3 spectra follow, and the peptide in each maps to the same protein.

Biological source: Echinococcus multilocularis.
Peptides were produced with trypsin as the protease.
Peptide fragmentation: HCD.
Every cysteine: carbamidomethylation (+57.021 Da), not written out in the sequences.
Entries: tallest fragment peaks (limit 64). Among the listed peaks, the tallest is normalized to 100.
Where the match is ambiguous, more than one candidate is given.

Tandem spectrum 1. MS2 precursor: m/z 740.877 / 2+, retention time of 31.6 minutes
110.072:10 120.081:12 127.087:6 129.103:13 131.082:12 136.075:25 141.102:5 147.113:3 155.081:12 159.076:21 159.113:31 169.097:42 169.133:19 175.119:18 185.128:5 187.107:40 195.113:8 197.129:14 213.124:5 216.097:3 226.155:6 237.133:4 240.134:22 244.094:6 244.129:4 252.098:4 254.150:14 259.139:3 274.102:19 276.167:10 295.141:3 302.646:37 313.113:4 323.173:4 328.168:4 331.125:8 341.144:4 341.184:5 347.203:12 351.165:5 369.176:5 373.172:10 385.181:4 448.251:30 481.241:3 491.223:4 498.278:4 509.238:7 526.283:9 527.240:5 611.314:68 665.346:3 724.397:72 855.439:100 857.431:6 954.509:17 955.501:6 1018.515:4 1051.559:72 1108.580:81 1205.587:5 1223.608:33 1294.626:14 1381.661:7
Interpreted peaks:
  855.439 y7
  1108.580 y10
  724.397 y6
  1051.559 y9
  611.314 y5
  169.097 b2-H2O
  187.107 b2
  1223.608 y11
  159.113 a2
  448.251 y4
  136.075 immonium Y
  240.134 b3-H2O
  159.076 internal-SA
  169.133 internal-PV-CO
  274.102 internal-SAD
  175.119 y1
  954.509 y8
  197.129 internal-PV
  254.150 internal-GPV
  155.081 internal-GP
  347.203 y3
  131.082 internal-SA-CO
  276.167 y2
  373.172 b4
  526.283 y9++
  331.125 internal-SADG
  509.238 b6-H2O
  127.087 internal-GP-CO
  244.094 internal-ADG
  527.240 b6
  1205.587 b12
  369.176 internal-DGPV
  328.168 internal-PVM
  341.144 internal-ADGP
  259.139 y2-NH3
Proposed peptides:
1) VSADGPVMLYTATR - 0.99

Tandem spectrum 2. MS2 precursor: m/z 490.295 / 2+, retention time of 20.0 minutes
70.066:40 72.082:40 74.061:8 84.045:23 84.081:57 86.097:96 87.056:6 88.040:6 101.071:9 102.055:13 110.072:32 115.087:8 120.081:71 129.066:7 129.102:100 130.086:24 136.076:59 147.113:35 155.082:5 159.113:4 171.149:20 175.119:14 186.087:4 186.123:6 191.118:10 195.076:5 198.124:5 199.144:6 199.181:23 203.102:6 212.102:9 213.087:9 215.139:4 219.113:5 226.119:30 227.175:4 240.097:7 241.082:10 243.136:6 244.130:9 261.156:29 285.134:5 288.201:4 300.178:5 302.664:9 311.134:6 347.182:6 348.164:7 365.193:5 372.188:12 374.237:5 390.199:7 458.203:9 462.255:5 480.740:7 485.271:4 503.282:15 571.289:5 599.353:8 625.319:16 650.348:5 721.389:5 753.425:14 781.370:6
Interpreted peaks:
  129.102 y1-H2O
  86.097 immonium L/I
  136.076 immonium Y
  84.081 immonium K-NH3
  147.113 y1
  130.086 y1-NH3
  199.181 a2
  625.319 y5
  88.040 immonium D
  462.255 y4
  227.175 b2
Proposed peptides:
1) ILKYDSIK - 0.99

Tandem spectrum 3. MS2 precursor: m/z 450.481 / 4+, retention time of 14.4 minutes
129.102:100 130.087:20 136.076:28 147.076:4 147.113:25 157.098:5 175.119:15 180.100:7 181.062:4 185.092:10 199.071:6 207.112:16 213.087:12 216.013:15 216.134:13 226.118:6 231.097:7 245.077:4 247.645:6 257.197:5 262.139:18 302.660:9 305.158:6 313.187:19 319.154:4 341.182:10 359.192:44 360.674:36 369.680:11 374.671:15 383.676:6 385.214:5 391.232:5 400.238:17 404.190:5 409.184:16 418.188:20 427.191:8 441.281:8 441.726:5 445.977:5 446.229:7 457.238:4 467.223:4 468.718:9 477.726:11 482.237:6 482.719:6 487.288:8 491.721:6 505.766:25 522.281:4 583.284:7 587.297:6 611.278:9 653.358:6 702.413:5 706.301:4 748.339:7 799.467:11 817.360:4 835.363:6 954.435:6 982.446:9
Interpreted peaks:
  129.102 y1-H2O
  359.192 y3
  147.113 y1
  418.188 b7-H2O++
  130.087 y1-NH3
  313.187 internal-PSK
  262.139 y2
  400.238 y7++
  374.671 b6-H2O++
  799.467 y7
  341.182 y3-H2O
  611.278 b5-H2O
  982.446 b8-H2O
  427.191 b7++
  487.288 y4
  441.281 internal-PSKK
  446.229 prec-NH3++++
  748.339 b6-H2O
  180.100 y3++
  383.676 b6++
  491.721 b8-H2O++
  482.237 b4-H2O
  835.363 b7-H2O
  653.358 internal-PSKKPD
  702.413 y6
  445.977 prec-H2O++++
  391.232 y7-H2O++
  245.077 b2
  522.281 internal-VREH
Proposed peptides:
1) EDVREHSFPSKKPDK - 0.99

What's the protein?
Expressed conserved protein (EmuJ_000858600, A0A068YFK9).

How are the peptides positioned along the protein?
EDVREHSFPSKKPDK (51-65), ILKYDSIK (94-101), VSADGPVMLYTATR (399-412).

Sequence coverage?
The covered part amounts to 37 of 465 residues (8%).